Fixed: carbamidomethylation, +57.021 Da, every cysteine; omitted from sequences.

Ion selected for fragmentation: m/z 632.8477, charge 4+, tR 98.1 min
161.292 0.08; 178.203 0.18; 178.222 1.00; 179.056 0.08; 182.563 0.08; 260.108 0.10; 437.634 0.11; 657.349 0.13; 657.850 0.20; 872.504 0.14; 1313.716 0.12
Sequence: MQLSK[+114.0429]LVTSLPSWALLTNHFK
How sure: toss-up
Neutral mass: 2527.362 Da
Peaks accounted for:
260.108,b2
657.349,y11^2
657.850,y11^2 isotope
872.504,y7
1313.716,y11

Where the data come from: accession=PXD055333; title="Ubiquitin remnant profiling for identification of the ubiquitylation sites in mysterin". The sample was sourced from Homo sapiens. The study maps ubiquitylation sites in the ubiquitin ligase mysterin by ubiquitin remnant (K-ε-GG) profiling. HEK293T cells transiently expressed FLAG-tagged wild-type mysterin or its RING finger, RZ finger, ATPase, or combined mutants, or an empty mock control, each in duplicate. Sample details: strain: HEK293T; material: cells; genotype: mysterin wild type overexpression; extract: K-ε-GG ubiquitin remnant peptide enrichment. Proteins were digested with trypsin. Which instrument and fragmentation? Orbitrap Fusion Lumos and HCD.